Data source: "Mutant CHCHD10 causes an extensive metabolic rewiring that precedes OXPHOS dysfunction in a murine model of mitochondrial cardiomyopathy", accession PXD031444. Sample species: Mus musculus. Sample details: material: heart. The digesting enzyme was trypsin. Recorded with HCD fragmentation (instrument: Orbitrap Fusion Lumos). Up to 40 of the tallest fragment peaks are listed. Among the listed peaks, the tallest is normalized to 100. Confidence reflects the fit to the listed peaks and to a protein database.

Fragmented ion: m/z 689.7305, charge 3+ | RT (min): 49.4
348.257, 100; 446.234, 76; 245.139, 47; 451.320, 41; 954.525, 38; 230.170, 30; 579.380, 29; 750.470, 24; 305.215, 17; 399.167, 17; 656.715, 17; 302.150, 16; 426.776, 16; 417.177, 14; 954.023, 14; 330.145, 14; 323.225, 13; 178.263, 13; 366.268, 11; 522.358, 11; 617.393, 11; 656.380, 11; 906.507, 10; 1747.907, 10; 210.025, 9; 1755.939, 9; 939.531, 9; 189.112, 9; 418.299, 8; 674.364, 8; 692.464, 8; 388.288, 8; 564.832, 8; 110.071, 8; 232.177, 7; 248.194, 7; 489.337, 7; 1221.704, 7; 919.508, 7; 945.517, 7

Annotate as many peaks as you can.
y1 +K[TMTpro] at 451.320 | y2 +A at 522.358 | y3 +G at 579.380 | y4 +L at 692.464 | y6 +SC[Carbamidomethyl] at 939.531 | b2²⁺ +[TMTpro]-K[TMTpro]D at 426.776 | b4²⁺ +FE at 564.832 | intact tag at 305.215

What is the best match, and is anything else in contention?
[TMTpro]-K[TMTpro]DFESC[Carbamidomethyl]LGAK[TMTpro]
Probability correct: 0.99
Other candidates: nothing close

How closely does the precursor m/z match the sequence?
Since the calculated m/z is 689.7290, the error works out to +2.2 ppm.

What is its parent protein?
Cytoplasmic aconitate hydratase (Aco1, P28271), residues 387 to 396.